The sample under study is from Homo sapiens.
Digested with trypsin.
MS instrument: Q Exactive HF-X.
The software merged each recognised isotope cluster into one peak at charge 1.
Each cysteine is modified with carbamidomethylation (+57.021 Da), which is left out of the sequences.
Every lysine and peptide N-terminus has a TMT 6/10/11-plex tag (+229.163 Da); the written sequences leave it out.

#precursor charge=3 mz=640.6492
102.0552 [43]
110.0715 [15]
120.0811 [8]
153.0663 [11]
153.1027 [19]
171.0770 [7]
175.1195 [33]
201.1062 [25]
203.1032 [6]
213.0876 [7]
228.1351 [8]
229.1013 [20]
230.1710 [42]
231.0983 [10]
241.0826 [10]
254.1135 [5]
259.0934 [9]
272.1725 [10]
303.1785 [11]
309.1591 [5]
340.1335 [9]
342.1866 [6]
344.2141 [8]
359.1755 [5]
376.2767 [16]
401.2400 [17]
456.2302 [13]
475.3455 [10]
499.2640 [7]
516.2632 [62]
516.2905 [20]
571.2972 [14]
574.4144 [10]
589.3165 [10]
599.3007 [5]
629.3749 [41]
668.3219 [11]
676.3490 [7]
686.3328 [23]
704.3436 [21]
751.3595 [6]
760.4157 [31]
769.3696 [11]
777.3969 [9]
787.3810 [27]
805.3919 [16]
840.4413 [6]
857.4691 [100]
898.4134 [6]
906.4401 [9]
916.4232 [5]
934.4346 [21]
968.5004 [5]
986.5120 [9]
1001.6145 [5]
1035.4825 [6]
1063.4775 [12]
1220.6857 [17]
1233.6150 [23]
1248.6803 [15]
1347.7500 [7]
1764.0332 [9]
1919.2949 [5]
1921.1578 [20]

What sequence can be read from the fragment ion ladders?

The precursor at m/z 640.6492, charge 3+, has a neutral mass of 1918.926 Da.

With water plus a proton (19.018) as the starting point, the y ladder from the C-terminus reads:
y1 175.1195: +156.1017 = R
y2 303.1785: +128.0590 = Q
y4 516.2905: +213.1120 = tentatively G + R, or N + V, order unknown
y5 629.3749: +113.0844 = L/I
y6 760.4157: +131.0408 = M
y7 857.4691: +97.0534 = P
y8 986.5120: +129.0429 = E
From the last y ion up to MH+: 933.42 = a gap (residues unknown)

b ladder as read from the N-terminus, with a proton (1.007) as the base:
b1 344.2141: +343.2068 = N with the terminal +229.16
b2 401.2400: +57.0259 = G
b3 516.2632: +115.0232 = D
b5 704.3436: +188.0804 = tentatively G + M, or S + T, order unknown
b6 805.3919: +101.0483 = T
b7 934.4346: +129.0427 = E
b8 1063.4775: +129.0429 = E

These steps get as far as NGD<gap 188.0804>TEEPML<gap 213.1120>QR, leaving the gaps open. Leu and Ile weigh the same, so both are written L.

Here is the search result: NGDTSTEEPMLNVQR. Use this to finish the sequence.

TS weighs 188.080, for the gap of 188.0804.
NV weighs 213.111, for the gap of 213.1120.
Peptide mass: 1918.926 Da (calculated).

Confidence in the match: almost certain
Marked peaks: 102.0552 (immonium E), 175.1195 (y1), 201.1062 (int(PM-CO)), 203.1032 (int(TE-CO)), 213.0876 (int(TE-H2O)), 228.1351 (int(LN)), 229.1013 (int(PM)), 230.1710 (tag ion), 231.0983 (int(TE)), 241.0826 (int(EE-H2O)), 259.0934 (int(EE)), 303.1785 (y2), 342.1866 (int(PML)), 344.2141 (b1), 359.1755 (int(MLN)), 401.2400 (b2), 456.2302 (int(PMLN)), 499.2640 (y4-NH3), 516.2632 (b3), 516.2905 (y4), 599.3007 (b4-H2O), 629.3749 (y5), 676.3490 (a5), 686.3328 (b5-H2O), 704.3436 (b5), 751.3595 (y13-H2O 2+), 760.4157 (y6), 777.3969 (a6), 787.3810 (b6-H2O), 805.3919 (b6), 840.4413 (y7-NH3), 857.4691 (y7), 906.4401 (a7), 916.4232 (b7-H2O), 934.4346 (b7), 968.5004 (y8-H2O), 986.5120 (y8), 1035.4825 (a8), 1063.4775 (b8)